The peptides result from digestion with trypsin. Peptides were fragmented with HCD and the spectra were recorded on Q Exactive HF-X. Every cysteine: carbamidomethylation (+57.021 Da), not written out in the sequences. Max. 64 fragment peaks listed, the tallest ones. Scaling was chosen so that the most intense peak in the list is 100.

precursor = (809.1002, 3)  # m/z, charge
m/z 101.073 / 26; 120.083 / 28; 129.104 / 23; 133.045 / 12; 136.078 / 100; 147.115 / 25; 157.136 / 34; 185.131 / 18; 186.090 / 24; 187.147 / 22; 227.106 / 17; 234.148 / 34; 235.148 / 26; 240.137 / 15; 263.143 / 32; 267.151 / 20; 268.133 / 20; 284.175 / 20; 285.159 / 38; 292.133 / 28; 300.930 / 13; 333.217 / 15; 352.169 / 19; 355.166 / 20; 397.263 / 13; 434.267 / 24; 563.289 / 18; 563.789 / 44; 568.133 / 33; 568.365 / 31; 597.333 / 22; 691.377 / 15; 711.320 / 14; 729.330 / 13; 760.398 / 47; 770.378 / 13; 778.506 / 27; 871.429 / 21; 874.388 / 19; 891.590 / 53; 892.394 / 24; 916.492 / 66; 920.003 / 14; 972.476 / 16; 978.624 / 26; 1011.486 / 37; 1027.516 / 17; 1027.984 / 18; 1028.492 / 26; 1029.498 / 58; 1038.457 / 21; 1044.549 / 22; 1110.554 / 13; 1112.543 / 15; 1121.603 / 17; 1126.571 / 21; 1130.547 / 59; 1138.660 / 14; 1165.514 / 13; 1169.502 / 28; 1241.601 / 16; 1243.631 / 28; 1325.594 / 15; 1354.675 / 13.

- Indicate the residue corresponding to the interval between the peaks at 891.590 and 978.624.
  For a gap of 87.034, the match is serine (S), with residue mass 87.032.

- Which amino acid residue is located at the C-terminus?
  K, lysine.

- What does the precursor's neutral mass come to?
  Computed: 2424.279 Da. Method: (m/z − 1.00728) × 3.

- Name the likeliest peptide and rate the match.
  ALNLRPIISCNEQGVYYTVSK
Estimated confidence: 99%

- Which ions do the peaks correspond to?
  136.078	immonium Y
916.492	y8
891.590	b8
760.398	y6
285.159	int QGV
157.136	a2
234.148	y2
568.365	b5
778.506	b7
101.073	immonium Q
978.624	b9
147.115	y1
434.267	y4
129.104	y1-H2O
597.333	y5
1044.549	y9
185.131	b2
1027.516	y9-NH3
333.217	y3
691.377	b12^2
1138.660	b10
133.045	immonium C(cam)

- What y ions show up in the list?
  y1, y2, y3, y4, y5, y6, y8 and y9.

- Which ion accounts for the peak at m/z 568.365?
  The identity of the m/z 568.365 peak is b5: the first 5 residues (ALNLR), charge 1+.

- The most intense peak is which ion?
  Ion: immonium Y. m/z: 136.078. Corresponds to the immonium ion of tyrosine.

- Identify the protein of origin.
  DegV family protein (CKN69_08590, A0A5F0MEI5, Carnobacterium divergens), residues 184 to 204 (other genes whose proteins hold it: 1).